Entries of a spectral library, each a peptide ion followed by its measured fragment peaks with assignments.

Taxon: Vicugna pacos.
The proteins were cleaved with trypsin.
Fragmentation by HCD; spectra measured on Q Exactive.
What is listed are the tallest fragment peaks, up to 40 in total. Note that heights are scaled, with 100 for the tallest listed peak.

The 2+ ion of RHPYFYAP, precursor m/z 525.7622
136.075 ... 100 "imm Y"
86.097 ... 95
116.071 ... 84 "y1"
294.166 ... 45 "b2"
110.071 ... 41 "imm H"
84.081 ... 29
120.081 ... 26 "imm F"
263.647 ... 25
520.261 ... 23
175.118 ... 20
139.097 ... 19
260.634 ... 19
342.166 ... 18
277.140 ... 17 "b2-NH3"
84.045 ... 16
602.287 ... 15
187.107 ... 14 "y2"
127.086 ... 13
351.687 ... 13
246.637 ... 13
328.168 ... 12
249.145 ... 12
112.087 ... 12 "imm R-NH3"
129.102 ... 12
227.101 ... 11
701.348 ... 11 "b5"
102.055 ... 11
74.060 ... 10
199.107 ... 9
554.279 ... 9 "b4"
754.360 ... 9
235.121 ... 9
266.172 ... 9 "a2"
683.323 ... 8
673.354 ... 8 "a5"
131.117 ... 7
376.193 ... 7
169.097 ... 7 "y2-H2O"
173.128 ... 7
207.110 ... 7
Est. probability: 99%

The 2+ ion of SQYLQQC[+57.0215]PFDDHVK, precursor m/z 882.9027
216.097 ... 100 "b2"
379.160 ... 35 "b3"
857.414 ... 19 "y7"
136.075 ... 18 "imm Y"
383.239 ... 16 "y3"
612.239 ... 15 "PFDDH internal"
181.060 ... 14
249.159 ... 13 "YL-CO internal"
237.134 ... 12 "HV internal"
475.178 ... 10 "PFDD internal"
498.266 ... 10 "y4"
711.307 ... 9 "PFDDHV internal"
253.092 ... 9 "DH internal"
199.071 ... 8 "b2-NH3"
209.139 ... 8 "HV-CO internal"
584.244 ... 7
1128.476 ... 7 "y9-NH3"
1017.442 ... 7 "y8"
277.154 ... 7 "YL internal"
1256.535 ... 6 "y10-NH3"
368.119 ... 6 "DDH internal"
352.160 ... 5 "DHV internal"
242.149 ... 5 "LQ internal"
257.123 ... 5 "QQ internal"
362.133 ... 5 "b3-NH3"
360.154 ... 5 "PFD internal"
334.139 ... 5
240.097 ... 5
405.212 ... 5 "QYL internal"
246.180 ... 5 "y2"
772.268 ... 5
683.312 ... 4
839.456 ... 4
1000.418 ... 4 "y8-NH3"
400.127 ... 4
239.113 ... 4
855.307 ... 3
361.152 ... 3 "b3-H2O"
133.043 ... 3 "imm C(cam)"
198.087 ... 3 "b2-H2O"
Est. probability: 99%